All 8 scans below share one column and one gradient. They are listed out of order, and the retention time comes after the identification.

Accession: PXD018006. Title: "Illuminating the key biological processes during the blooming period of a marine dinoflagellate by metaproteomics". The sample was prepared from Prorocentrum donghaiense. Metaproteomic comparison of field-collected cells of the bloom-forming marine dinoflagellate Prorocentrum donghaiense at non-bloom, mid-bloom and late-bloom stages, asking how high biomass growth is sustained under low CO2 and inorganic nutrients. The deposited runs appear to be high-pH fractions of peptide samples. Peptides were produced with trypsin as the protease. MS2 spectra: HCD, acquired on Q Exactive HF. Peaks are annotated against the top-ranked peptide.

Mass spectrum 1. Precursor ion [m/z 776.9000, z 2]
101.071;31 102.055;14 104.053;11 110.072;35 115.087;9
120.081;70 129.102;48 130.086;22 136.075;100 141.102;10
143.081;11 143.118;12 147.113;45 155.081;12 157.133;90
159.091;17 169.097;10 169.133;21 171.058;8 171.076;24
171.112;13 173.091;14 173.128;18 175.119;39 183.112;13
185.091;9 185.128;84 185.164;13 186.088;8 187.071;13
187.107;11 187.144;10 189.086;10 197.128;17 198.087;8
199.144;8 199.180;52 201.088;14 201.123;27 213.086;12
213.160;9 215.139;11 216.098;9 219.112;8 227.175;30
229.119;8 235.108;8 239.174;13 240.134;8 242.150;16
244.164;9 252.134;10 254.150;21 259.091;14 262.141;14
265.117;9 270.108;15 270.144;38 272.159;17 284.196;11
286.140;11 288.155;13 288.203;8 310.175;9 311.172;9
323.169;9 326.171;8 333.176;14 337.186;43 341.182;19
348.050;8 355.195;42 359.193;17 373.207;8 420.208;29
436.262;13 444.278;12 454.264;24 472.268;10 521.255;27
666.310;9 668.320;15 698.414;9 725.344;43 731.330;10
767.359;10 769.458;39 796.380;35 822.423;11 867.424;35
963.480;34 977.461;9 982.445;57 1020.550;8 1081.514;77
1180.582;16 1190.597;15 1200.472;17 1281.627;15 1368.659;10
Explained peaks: 147.113 (y_1 +K) | 262.141 (y_2 +D) | 333.176 (y_3 +A) | 420.208 (y_4 +S) | 521.255 (y_5 +T) | 668.320 (y_6 +F) | 725.344 (y_7 +G) | 796.380 (y_8 +A) | 867.424 (y_9 +A) | 982.445 (y_10 +D) | 1081.514 (y_11 +V) | 1180.582 (y_12 +V) | 1281.627 (y_13 +T) | 1368.659 (y_14 +S) | 185.128 (b_2 +AL) | 272.159 (b_3 +S) | 373.207 (b_4 +T) | 129.102 (y_1-H2O) | 130.086 (y_1-NH3) | 254.150 (b_3-H2O) | 355.195 (b_4-H2O) | 454.264 (b_5-H2O) | 157.133 (a_2) | 244.164 (a_3) | 115.087 (AA-CO internal) | 143.081 (AA internal) | 171.076 (ST-H2O internal) | 173.128 (LS-CO internal) | 183.112 (LS-H2O internal) | 187.071 (DA internal) | 189.086 (ST internal) | 199.144 (VV internal) | 201.123 (LS internal) | 270.144 (STV-H2O internal) | 286.140 (VDA internal) | 288.155 (STV internal) | 120.081 (F immonium)
Candidates, best first:
1. ALSTVVDAAGFTSADK 99%
Elution time: 34.8 minutes

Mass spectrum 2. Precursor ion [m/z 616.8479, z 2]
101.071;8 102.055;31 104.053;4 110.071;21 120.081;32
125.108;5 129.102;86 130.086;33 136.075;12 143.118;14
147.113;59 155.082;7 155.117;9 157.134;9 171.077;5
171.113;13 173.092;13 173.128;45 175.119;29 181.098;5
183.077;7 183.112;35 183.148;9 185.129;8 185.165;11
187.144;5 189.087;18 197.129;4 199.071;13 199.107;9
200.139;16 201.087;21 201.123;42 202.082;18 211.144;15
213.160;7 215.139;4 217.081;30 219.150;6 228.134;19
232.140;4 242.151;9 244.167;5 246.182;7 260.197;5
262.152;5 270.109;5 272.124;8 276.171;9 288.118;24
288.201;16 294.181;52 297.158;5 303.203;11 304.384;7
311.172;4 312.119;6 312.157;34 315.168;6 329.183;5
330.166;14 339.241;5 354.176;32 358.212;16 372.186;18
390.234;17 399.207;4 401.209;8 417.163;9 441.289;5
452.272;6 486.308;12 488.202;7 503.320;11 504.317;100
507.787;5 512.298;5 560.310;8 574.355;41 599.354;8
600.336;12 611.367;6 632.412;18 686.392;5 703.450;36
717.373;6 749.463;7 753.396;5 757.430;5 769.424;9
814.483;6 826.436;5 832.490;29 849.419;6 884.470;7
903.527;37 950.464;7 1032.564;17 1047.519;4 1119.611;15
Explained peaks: 147.113 (y_1 +K) | 294.181 (y_2 +F) | 504.317 (y_4 +PI) | 632.412 (y_5 +K) | 703.450 (y_6 +A) | 832.490 (y_7 +E) | 903.527 (y_8 +A) | 452.272 (y_8++) | 1032.564 (y_9 +E) | 1119.611 (y_10 +S) | 560.310 (y_10++) | 201.123 (b_2 +LS) | 330.166 (b_3 +E) | 401.209 (b_4 +A) | 826.436 (b_8) | 129.102 (y_1-H2O) | 130.086 (y_1-NH3) | 276.171 (y_2-H2O) | 390.234 (y_3-NH3) | 486.308 (y_4-H2O) | 814.483 (y_7-H2O) | 507.787 (y_9-H2O++) | 183.112 (b_2-H2O) | 312.157 (b_3-H2O) | 173.128 (a_2) | 173.092 (EA-CO internal) | 183.077 (EA-H2O internal) | 183.148 (PI-CO internal) | 189.087 (SE-CO internal) | 199.071 (SE-H2O internal) | 200.139 (AK internal) | 201.087 (EA internal) | 211.144 (PI internal) | 217.081 (SE internal) | 270.109 (SEA-H2O internal) | 272.124 (AEA internal) | 288.118 (SEA internal) | 311.172 (EAK-H2O internal) | 329.183 (EAK internal) | 339.241 (KPI internal) | 358.212 (PIF internal) | 417.163 (SEAE internal) | 102.055 (E immonium) | 120.081 (F immonium)
Candidates, best first:
1. LSEAEAKPIFK 99%
Elution time: 22.0 minutes

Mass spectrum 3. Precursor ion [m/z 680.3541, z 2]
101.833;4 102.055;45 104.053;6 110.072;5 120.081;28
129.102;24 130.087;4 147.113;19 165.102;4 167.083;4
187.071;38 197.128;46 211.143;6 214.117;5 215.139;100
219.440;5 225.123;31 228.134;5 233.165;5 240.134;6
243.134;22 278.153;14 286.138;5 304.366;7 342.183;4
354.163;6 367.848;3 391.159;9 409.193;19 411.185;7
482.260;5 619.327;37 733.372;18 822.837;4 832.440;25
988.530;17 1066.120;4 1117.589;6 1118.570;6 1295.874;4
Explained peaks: 147.113 (y_1 +K) | 278.153 (y_2 +M) | 409.193 (y_3 +M) | 619.327 (y_5 +PI) | 733.372 (y_6 +N) | 832.440 (y_7 +V) | 988.530 (y_9 +GV) | 243.134 (b_2 +EL) | 129.102 (y_1-H2O) | 130.087 (y_1-NH3) | 225.123 (b_2-H2O) | 354.163 (b_3-H2O) | 411.185 (b_4-H2O) | 102.055 (a_1) | 215.139 (a_2) | 187.071 (EG internal) | 211.143 (PI internal) | 214.117 (VN internal) | 286.138 (EGV internal) | 342.183 (PIM internal) | 104.053 (M immonium)
Candidates, best first:
1. ELEGVVNPIMMK 99%
Elution time: 38.2 minutes

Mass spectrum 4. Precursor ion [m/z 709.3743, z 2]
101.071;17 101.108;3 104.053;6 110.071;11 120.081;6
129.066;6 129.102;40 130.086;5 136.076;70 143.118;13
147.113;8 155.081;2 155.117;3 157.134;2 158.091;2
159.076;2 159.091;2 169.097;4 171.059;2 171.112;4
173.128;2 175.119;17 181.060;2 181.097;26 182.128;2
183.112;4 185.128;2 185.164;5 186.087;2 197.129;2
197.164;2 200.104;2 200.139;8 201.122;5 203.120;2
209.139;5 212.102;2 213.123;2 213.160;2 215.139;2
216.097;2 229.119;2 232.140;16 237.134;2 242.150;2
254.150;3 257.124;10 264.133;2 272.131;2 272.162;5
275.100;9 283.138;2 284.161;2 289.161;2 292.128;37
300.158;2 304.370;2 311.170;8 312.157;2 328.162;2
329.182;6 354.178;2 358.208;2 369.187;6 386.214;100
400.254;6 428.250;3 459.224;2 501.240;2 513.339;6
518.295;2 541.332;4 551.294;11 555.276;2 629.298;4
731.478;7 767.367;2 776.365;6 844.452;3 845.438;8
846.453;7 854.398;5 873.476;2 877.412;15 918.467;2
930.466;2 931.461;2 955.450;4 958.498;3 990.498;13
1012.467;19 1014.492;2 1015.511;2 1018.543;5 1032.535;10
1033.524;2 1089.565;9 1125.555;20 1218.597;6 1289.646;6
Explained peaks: 175.119 (y_1 +R) | 232.140 (y_2 +G) | 289.161 (y_3 +G) | 386.214 (y_4 +P) | 501.240 (y_5 +D) | 629.298 (y_6 +Q) | 776.365 (y_7 +F) | 877.412 (y_8 +T) | 990.498 (y_9 +L) | 1089.565 (y_10 +V) | 1289.646 (y_12 +AE) | 200.139 (b_2 +KA) | 329.182 (b_3 +E) | 428.250 (b_4 +V) | 541.332 (b_5 +L) | 1032.535 (b_9) | 158.091 (y_1-NH3) | 272.131 (y_3-NH3) | 369.187 (y_4-NH3) | 182.128 (b_2-H2O) | 183.112 (b_2-NH3) | 311.170 (b_3-H2O) | 312.157 (b_3-NH3) | 1015.511 (b_9-NH3) | 101.108 (a_1) | 400.254 (a_4) | 513.339 (a_5) | 212.102 (PGG internal) | 101.071 (Q immonium) | 120.081 (F immonium)
Candidates, best first:
1. KAEVLTFQDPGGR 99%
Looks chimeric with: YQIGTSTDYVNR [z=2] - 292.128 (b_2) | 551.294 (y_4) | 767.367 (y_6) | 854.398 (y_7) | 955.450 (y_8) | 1012.467 (y_9) | 1125.555 (y_10)
Elution time: 24.3 minutes

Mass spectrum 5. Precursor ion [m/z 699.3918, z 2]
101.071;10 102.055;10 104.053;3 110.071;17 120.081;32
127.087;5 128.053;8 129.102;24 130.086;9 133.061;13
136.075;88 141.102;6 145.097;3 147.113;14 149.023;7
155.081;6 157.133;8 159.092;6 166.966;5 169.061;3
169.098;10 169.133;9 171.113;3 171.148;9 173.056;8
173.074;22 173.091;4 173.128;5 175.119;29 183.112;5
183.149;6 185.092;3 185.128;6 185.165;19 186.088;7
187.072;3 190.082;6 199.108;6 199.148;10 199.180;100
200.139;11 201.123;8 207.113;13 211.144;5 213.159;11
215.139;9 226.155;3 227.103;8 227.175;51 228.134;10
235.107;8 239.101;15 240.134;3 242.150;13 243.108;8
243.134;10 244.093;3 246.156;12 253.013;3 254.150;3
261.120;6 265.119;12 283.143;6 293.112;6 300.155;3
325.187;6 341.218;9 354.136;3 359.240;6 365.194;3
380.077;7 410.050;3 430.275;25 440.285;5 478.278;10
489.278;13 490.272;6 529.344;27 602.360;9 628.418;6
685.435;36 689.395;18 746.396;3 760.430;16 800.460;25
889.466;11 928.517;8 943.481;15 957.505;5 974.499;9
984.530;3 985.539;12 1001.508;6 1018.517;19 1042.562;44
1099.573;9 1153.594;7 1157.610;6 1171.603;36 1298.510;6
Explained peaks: 175.119 (y_1 +R) | 246.156 (y_2 +A) | 359.240 (y_3 +L) | 430.275 (y_4 +A) | 529.344 (y_5 +V) | 628.418 (y_6 +V) | 685.435 (y_7 +G) | 800.460 (y_8 +D) | 928.517 (y_9 +Q) | 985.539 (y_10 +G) | 1042.562 (y_11 +G) | 1171.603 (y_12 +E) | 227.175 (b_2 +LL) | 1153.594 (y_12-H2O) | 199.180 (a_2) | 243.108 (GGQ internal) | 244.093 (EGG internal) | 300.155 (LEG internal) | 101.071 (Q immonium) | 102.055 (E immonium)
Candidates, best first:
1. LLEGGQDGVVALAR 99%
Elution time: 33.0 minutes

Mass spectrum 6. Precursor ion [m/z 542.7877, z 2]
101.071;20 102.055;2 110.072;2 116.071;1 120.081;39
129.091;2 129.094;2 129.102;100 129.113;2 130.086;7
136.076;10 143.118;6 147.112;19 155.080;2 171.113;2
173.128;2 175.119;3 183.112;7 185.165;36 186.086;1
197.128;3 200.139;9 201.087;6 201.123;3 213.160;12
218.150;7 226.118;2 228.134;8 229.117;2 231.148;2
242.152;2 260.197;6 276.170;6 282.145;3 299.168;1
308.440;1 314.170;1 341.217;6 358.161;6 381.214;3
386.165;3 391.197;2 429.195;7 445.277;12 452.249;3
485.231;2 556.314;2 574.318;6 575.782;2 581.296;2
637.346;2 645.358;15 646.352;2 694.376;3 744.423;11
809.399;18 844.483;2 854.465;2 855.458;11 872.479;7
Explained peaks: 147.112 (y_1 +K) | 218.150 (y_2 +A) | 381.214 (y_3 +Y) | 452.249 (y_4 +A) | 581.296 (y_5 +E) | 694.376 (y_6 +L) | 809.399 (y_7 +D) | 276.170 (b_2 +FK) | 391.197 (b_3 +D) | 129.102 (y_1-H2O) | 130.086 (y_1-NH3) | 200.139 (y_2-H2O) | 201.123 (y_2-NH3) | 282.145 (y_5-H2O++) | 314.170 (LEA internal) | 358.161 (DLE internal) | 429.195 (DLEA internal) | 102.055 (E immonium) | 120.081 (F immonium) | 136.076 (Y immonium)
Candidates, best first:
1. FKDLEAYAK 99%
Elution time: 22.6 minutes

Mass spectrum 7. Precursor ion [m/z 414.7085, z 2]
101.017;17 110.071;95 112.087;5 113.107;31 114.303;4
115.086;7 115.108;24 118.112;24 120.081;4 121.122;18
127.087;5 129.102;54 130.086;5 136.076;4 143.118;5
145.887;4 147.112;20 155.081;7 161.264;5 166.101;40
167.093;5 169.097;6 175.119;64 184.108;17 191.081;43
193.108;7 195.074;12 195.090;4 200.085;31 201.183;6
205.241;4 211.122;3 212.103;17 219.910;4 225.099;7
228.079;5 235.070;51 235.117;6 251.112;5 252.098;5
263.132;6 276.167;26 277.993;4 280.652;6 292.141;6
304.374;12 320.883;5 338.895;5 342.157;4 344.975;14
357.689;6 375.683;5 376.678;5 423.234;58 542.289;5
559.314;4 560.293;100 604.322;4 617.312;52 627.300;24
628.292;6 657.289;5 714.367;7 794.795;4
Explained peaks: 175.119 (y_1 +R) | 276.167 (y_2 +T) | 423.234 (y_3 +F) | 560.293 (y_4 +H) | 280.652 (y_4++) | 617.312 (y_5 +G) | 714.367 (y_6 +P) | 357.689 (y_6++) | 212.103 (b_2 +NP) | 542.289 (y_4-H2O) | 195.074 (b_2-NH3) | 251.112 (b_3-H2O) | 252.098 (b_3-NH3) | 184.108 (a_2) | 127.087 (PG-CO internal) | 155.081 (PG internal) | 292.141 (PGH internal) | 342.157 (GHF internal) | 110.071 (H immonium) | 112.087 (R-NH3 immonium) | 120.081 (F immonium)
Candidates, best first:
1. NPGHFTR 99%
Elution time: 12.5 minutes

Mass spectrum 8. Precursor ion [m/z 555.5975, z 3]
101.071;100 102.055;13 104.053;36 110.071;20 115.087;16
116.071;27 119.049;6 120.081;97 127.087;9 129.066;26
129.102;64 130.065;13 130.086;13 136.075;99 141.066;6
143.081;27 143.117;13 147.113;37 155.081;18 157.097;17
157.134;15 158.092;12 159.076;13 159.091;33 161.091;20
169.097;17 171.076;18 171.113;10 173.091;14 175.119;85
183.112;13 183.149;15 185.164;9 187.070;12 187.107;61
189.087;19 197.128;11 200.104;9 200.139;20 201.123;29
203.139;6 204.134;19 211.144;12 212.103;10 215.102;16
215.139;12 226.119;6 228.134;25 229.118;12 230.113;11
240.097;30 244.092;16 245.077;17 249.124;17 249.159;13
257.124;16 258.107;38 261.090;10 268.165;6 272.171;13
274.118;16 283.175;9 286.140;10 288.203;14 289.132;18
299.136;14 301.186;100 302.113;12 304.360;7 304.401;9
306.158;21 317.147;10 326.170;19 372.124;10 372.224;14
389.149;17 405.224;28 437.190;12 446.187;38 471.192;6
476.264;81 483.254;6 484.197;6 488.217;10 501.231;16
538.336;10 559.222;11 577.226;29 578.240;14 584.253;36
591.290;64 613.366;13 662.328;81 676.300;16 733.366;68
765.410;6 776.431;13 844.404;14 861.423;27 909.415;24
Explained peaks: 175.119 (y_1 +R) | 306.158 (y_2 +M) | 405.224 (y_3 +V) | 476.264 (y_4 +A) | 591.290 (y_5 +D) | 662.328 (y_6 +A) | 733.366 (y_7 +A) | 861.423 (y_8 +Q) | 189.087 (b_2 +ST) | 317.147 (b_3 +Q) | 446.187 (b_4 +E) | 577.226 (b_5 +M) | 676.300 (b_6 +V) | 158.092 (y_1-NH3) | 289.132 (y_2-NH3) | 844.404 (y_8-NH3) | 171.076 (b_2-H2O) | 299.136 (b_3-H2O) | 559.222 (b_5-H2O) | 161.091 (a_2) | 258.107 (AAD internal) | 286.140 (DAV internal) | 389.149 (QEM internal) | 488.217 (QEMV internal) | 101.071 (Q immonium) | 102.055 (E immonium) | 104.053 (M immonium)
Candidates, best first:
1. STQEMVQQAADAVMR 99%
Elution time: 40.6 minutes